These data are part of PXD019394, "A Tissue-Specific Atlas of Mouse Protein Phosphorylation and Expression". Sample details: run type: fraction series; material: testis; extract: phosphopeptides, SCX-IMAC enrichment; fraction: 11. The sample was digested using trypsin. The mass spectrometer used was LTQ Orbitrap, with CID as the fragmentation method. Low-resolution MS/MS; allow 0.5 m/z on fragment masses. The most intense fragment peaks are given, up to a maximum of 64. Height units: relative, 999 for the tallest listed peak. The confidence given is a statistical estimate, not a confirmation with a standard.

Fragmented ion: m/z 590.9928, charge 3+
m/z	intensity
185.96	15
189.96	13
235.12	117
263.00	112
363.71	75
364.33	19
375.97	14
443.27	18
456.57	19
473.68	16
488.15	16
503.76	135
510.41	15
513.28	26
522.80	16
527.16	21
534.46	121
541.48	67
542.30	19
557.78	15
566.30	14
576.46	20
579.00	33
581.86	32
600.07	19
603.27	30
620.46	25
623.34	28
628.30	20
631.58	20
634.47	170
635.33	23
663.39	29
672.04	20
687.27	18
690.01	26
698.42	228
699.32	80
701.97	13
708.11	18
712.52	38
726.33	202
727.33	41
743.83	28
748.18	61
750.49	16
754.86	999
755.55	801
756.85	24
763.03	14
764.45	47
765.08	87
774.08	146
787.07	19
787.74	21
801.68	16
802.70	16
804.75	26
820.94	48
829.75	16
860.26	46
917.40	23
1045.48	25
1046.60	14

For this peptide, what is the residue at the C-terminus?
Lysine, i.e. K.

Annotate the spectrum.
726.33  y6
363.71  y6²⁺
541.48  y10²⁺
634.47  y12²⁺
698.42  y13²⁺
754.86  y14²⁺
263.00  b2
603.27  b5
860.26  b8
917.40  b9
1045.48  b10
620.46  b12²⁺
764.45  b14²⁺
235.12  a2
503.76  y14³⁺ or y9-H2O²⁺
727.33  y6 isotope
1046.60  b10 isotope

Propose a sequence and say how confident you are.
YVLQVSGLGKPPQC[Carbamidomethyl]PK (confidence 0.99)

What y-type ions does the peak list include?
y6, y10, y12, y13 and y14.